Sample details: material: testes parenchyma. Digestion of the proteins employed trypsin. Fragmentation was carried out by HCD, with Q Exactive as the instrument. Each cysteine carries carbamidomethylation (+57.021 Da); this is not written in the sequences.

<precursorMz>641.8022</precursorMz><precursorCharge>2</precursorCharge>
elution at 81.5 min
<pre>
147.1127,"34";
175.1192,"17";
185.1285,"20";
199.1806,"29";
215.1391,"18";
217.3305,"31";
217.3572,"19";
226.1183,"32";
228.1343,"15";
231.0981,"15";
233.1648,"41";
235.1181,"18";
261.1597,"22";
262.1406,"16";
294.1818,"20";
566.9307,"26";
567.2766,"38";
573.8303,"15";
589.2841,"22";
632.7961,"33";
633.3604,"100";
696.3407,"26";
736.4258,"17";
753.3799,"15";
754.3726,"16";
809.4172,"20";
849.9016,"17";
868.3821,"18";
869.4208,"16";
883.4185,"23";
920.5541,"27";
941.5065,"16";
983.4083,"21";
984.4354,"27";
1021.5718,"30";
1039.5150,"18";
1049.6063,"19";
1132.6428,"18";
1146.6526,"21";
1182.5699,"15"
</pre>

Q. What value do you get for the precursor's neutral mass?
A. (m/z − 1.00728) × 2 = 1281.590 Da.

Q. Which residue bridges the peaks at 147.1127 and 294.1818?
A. The difference is 147.0691, which corresponds to phenylalanine (F), residue mass 147.0684.

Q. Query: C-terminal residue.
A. Lysine, symbol K.

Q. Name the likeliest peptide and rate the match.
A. QDETLESWFK (firm, 99%)

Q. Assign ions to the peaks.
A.
147.1127	y1
294.1818	y2
632.7961	precursor-H2O^2+
696.3407	y5
809.4172	y6
1039.5150	y8

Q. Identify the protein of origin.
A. Nuclear RNA export factor 3 (NXF3, Q0II93), residues 94 to 103.

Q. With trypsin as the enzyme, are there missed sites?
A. No, none.

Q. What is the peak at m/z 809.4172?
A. The ion observed at m/z 809.4172 is y6. It represents the last 6 residues (LESWFK), charge 1+.

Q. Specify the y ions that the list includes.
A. y1, y2, y5, y6 and y8.